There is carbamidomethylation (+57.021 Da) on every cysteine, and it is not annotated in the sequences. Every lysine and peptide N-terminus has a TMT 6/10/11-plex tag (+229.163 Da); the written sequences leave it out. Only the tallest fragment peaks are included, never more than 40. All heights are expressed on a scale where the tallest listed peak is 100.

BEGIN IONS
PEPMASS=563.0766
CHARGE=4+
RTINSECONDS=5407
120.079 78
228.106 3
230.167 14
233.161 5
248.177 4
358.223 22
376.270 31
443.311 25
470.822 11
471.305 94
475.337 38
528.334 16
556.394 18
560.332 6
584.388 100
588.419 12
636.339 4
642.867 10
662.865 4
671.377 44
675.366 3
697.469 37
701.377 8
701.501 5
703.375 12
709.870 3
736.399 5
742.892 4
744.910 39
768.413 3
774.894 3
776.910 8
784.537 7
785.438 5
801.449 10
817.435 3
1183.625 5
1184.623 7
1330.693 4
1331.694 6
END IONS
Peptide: AGLILFGNDDRM[Oxidation]LLVK [0.99]
PTMs: oxidation on M12
Formula: C96[13C]8H175N23[15N]2O27S
Calculated mass: 2248.3019 Da
Precursor error: -10.9 ppm
Share of listed intensity explained: 87%
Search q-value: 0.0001
Protein match: Cytosolic 10-formyltetrahydrofolate dehydrogenase (Aldh1l1, Q8R0Y6)
Protein positions: 275-290
Species: Mus musculus
Measured neutral mass: 2248.277 Da
Explained peaks: 120.079 [imm F]; 230.167 [tag ion]; 358.223 [b2]; 376.270 [y1]; 443.311 [a3]; 471.305 [b3]; 475.337 [y2]; 528.334 [y7-CH4SO^2]; 556.394 [a4]; 560.332 [y7^2]; 584.388 [b4]; 588.419 [y3]; 671.377 [y10-CH4SO^2]; 697.469 [b5]; 701.377 [b11^2]; 701.501 [y4]; 703.375 [y10^2]; 744.910 [y11-CH4SO^2]; 774.894 [b12^2]; 776.910 [y11^2]; 784.537 [y5-CH4SO]; 1331.694 [y9-NH3]

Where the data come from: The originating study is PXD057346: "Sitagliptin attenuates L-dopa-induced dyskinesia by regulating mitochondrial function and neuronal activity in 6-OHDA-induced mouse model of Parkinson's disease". The origin of the sample is Mus musculus. Striatal proteins digested on S-Trap with trypsin/LysC, TMT 11-plex labelled, pooled, high-pH reversed-phase fractionated into 24 fractions; nanoLC on C18 with Orbitrap Exploris 240 plus FAIMS Pro (CV -45/-60), HCD MS/MS. Proteolysis was carried out with trypsin. Which instrument and fragmentation? Orbitrap Exploris 240 and HCD.